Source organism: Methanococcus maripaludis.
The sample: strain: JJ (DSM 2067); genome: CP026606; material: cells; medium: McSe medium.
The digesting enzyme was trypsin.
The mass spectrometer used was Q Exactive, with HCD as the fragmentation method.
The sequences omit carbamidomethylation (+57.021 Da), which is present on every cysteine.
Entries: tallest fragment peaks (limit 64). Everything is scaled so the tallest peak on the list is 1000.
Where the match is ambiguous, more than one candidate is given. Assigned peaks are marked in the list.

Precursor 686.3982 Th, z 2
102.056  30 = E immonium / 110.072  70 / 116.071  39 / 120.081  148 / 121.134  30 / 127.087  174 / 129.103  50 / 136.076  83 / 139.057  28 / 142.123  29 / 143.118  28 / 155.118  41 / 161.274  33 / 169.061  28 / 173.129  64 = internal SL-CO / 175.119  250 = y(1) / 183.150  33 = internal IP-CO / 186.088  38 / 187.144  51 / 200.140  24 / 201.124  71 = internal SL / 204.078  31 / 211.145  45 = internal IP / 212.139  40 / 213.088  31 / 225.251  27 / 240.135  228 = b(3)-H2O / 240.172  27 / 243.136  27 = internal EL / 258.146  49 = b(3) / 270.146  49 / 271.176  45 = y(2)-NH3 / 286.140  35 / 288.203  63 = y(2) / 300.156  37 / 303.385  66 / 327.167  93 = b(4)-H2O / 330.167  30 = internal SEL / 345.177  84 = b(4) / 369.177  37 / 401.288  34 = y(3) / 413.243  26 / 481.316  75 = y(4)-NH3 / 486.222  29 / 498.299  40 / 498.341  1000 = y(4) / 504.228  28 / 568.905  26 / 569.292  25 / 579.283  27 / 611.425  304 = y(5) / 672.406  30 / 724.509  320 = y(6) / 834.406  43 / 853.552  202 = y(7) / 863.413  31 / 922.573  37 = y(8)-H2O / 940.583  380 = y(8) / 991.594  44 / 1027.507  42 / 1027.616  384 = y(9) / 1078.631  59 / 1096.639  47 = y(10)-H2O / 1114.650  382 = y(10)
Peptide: GSLSSSELIPILR, 0.99
Mods: none; Chemical formula: C60H106N16O20; Monoisotopic mass: 1370.7769 Da; Matched intensity: 71%; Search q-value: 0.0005; Observed mass: 1370.782 Da